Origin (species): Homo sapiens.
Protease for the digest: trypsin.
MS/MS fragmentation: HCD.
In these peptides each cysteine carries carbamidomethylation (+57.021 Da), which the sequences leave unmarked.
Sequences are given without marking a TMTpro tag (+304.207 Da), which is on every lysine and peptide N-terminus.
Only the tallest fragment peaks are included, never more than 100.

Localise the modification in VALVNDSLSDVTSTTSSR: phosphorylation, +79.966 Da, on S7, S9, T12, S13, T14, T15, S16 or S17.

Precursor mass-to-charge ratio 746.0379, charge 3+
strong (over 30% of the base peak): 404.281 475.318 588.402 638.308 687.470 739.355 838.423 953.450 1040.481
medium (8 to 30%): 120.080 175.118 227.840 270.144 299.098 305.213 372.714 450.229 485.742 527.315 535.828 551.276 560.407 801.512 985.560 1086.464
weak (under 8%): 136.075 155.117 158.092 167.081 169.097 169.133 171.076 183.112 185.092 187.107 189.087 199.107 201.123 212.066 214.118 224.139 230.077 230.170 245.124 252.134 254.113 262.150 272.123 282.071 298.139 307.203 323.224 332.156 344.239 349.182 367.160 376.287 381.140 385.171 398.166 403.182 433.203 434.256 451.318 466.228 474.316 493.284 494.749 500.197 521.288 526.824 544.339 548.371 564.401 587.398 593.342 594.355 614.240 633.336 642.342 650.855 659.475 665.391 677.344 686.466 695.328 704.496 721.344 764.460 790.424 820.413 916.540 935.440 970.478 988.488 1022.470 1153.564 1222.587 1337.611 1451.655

VALVNDS[Phospho]LSDVTSTTSSR, modified at S7. Compatible with y10 at 1040.481 and y11 at 1153.564: S7. Not compatible: S9. Judged by y7 at 739.355, y8 at 838.423 and y10 at 1040.481, the fit is to S7 and not to T12. S7 fits y7 at 739.355, y8 at 838.423 and y10 at 1040.481; the alternative, S13, fails to.

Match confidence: secure, 99%
Assignments: {"175.118": "y1", "262.150": "y2", "349.182": "y3", "450.229": "y4", "551.276": "y5", "638.308": "y6", "739.355": "y7", "838.423": "y8", "953.450": "y9", "1040.481": "y10", "1153.564": "y11", "404.281": "b1", "475.318": "b2", "588.402": "b3", "687.470": "b4", "801.512": "b5", "916.540": "b6", "158.092": "y1-17", "245.124": "y2-17", "332.156": "y3-17", "433.203": "y4-17", "721.344": "y7-18", "820.413": "y8-18", "935.440": "y9-18", "1022.470": "y10-18", "1222.587": "y12-98", "1337.611": "y13-98", "1451.655": "y14-98", "985.560": "b7-98", "376.287": "a1", "560.407": "a3", "659.475": "a4", "171.076": "internal TS-18", "183.112": "internal LS-18", "189.087": "internal TS", "201.123": "internal LS", "214.118": "internal VN", "230.077": "internal ND", "403.182": "internal SDVT", "305.213": "cleaved tag"}